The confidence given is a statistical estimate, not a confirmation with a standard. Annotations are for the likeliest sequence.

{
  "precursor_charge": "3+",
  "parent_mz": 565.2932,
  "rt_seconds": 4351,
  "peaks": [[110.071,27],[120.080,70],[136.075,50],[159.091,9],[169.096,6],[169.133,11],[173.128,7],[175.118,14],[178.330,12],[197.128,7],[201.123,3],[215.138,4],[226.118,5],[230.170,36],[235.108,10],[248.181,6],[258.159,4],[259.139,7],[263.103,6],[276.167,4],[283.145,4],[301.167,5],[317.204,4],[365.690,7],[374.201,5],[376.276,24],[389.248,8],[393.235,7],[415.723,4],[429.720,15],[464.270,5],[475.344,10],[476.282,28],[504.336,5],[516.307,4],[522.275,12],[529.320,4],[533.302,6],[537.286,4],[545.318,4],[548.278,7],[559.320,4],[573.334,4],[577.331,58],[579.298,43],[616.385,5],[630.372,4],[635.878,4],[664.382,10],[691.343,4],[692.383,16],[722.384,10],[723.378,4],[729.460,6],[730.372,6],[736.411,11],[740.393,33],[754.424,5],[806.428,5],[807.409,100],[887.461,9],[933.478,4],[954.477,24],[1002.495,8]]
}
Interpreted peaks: 175.118 is y1 +R | 276.167 is y2 +T | 389.248 is y3 +I | 476.282 is y4 +S | 577.331 is y5 +T | 740.393 is y6 +Y | 887.461 is y7 +F | 1002.495 is y8 +D | 393.235 is b1 +[TMT6plex]-Y | 522.275 is b2 +E | 579.298 is b3 +G | 692.383 is b4 +I | 807.409 is b5 +D | 954.477 is b6 +F | 258.159 is y2-H2O | 259.139 is y2-NH3 | 559.320 is y5-H2O | 722.384 is y6-H2O | 173.128 is int. SI-CO | 197.128 is int. IT-H2O | 201.123 is int. SI | 215.138 is int. IT | 235.108 is int. DF-CO | 263.103 is int. DF | 120.080 is F immonium | 136.075 is Y immonium | 230.170 is cleaved tag
Likeliest peptide: [TMT6plex]-YEGIDFYTSITR - very strong
Calculated mass: 1692.8562 Da | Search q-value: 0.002 | Measured neutral mass: 1692.858 Da | Termini: one end was not made by the enzyme

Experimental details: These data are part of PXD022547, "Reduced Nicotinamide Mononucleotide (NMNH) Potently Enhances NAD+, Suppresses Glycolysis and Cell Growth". Source organism: Homo sapiens. The sample: material: cultured cells. The protease used was trypsin. MS2 spectra: HCD, acquired on Orbitrap Fusion Lumos.